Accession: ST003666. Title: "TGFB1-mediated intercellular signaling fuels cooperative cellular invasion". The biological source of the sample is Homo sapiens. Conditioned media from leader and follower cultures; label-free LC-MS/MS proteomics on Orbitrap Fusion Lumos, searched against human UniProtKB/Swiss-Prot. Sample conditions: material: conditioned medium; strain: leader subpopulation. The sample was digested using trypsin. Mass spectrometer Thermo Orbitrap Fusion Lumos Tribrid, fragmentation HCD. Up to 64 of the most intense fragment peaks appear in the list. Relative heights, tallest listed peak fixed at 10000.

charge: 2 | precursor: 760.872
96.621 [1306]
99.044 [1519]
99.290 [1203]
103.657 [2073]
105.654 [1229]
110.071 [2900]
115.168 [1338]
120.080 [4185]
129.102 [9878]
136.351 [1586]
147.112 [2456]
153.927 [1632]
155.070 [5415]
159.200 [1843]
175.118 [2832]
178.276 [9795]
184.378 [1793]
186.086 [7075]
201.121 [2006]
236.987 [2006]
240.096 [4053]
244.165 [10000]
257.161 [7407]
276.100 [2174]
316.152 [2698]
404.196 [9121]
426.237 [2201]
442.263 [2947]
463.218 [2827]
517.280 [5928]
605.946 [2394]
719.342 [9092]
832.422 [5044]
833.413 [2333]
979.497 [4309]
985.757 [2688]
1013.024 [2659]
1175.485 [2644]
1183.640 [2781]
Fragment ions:
- y1, 147.112
- y2, 244.165
- y3, 404.196
- y4, 517.280
- y6, 719.342
- y7, 832.422
- y8, 979.497
- b3, 186.086
- y1-H2O, 129.102
- int ISD, 316.152
- int FISD, 463.218
- F immonium, 120.080
Sequence: AGGVEQFISDIC[Carbamidomethyl]PK
Est. probability: 99%
Mods: carbamidomethylation on C12
Elemental formula: C66H105N17O22S
Calculated mass: 1519.7341 Da
Matched intensity: 49%
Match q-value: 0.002
Source protein: CD9 antigen (CD9, P21926)
Neutral mass: 1519.729 Da
Order taken from the database: A1-G3, V4-Q6, S9-D10